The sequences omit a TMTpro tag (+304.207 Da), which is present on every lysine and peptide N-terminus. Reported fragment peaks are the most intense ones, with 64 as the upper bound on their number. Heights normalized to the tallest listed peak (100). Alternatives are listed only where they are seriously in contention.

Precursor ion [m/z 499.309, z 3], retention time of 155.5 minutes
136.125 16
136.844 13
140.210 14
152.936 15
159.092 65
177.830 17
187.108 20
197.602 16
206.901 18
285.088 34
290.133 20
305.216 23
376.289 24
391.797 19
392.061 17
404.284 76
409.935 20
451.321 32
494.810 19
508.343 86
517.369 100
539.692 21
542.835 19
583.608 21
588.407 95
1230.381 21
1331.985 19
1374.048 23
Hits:
#1 VLAWDVGK: 0.95
Modified residues: only the fixed ones
Molecular formula: C58[13C]14H116N12[15N]4O17
Bonds covered: 5 of 7
Protein: AP-3 complex subunit mu-1 (Ap3m1, Q9JKC8)
Residues whose order the peaks leave open: W4-V6
Ions assigned:
517.369 b_2
588.407 b_3
508.343 y_2
404.284 b_1
159.092 Imm-W
451.321 y_1
376.289 a_1
305.216 intact tag

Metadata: In terms of species, the sample is from Mus musculus. Cortex synaptic (Triton-insoluble) fraction; urea/thiourea extraction, barocycler trypsin digestion, TMTpro 16plex labelling, high-pH reversed-phase fractionation with concatenation; nanoLC C18 on Orbitrap Eclipse with FAIMS (CV -45/-60/-75), HCD MS2. The sample: strain: Ts65Dn x B6C3F1 offspring; material: cerebral cortex synaptic fraction; extract: Triton-insoluble synaptic fraction. The proteins had been digested by trypsin.